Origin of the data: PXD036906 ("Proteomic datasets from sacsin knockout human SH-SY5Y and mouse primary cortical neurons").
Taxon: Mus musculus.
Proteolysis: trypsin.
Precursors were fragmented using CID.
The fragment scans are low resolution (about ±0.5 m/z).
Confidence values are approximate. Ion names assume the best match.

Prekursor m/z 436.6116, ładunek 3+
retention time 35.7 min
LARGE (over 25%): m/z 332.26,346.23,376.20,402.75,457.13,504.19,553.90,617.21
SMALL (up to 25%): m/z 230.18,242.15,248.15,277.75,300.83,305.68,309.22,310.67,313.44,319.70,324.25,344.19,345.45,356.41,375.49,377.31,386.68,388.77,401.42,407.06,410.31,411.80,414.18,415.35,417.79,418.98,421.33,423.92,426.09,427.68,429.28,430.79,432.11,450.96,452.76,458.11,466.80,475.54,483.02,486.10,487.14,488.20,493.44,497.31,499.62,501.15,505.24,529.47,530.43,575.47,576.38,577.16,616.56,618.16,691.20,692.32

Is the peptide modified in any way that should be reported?
Yes, this peptide carries a TMT 6/10/11-plex tag on the N-terminus and a TMT 6/10/11-plex tag on K7.

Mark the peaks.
{"376.20": "y1 +K(tmt)", "504.19": "y2 +Q", "617.21": "y3 +L", "309.22": "y3²⁺", "426.09": "y5²⁺ +PH", "457.13": "b2 +(tmt)-NL", "691.20": "b4 +PH", "346.23": "b4²⁺", "402.75": "b5²⁺ +L", "466.80": "b6²⁺ +Q", "487.14": "y2-NH3", "430.79": "precursor-H2O³⁺", "377.31": "y1 13C", "458.11": "b2 13C", "488.20": "y2-NH3 13C", "505.24": "y2 13C", "618.16": "y3 13C", "692.32": "b4 13C"}

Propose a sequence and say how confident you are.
{"(tmt)-NLPHLQK(tmt)": 0.99}

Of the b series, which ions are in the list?
b2, b4, b5 and b6.

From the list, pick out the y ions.
y1, y2, y3 and y5.

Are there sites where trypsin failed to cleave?
Missed cleavages: none.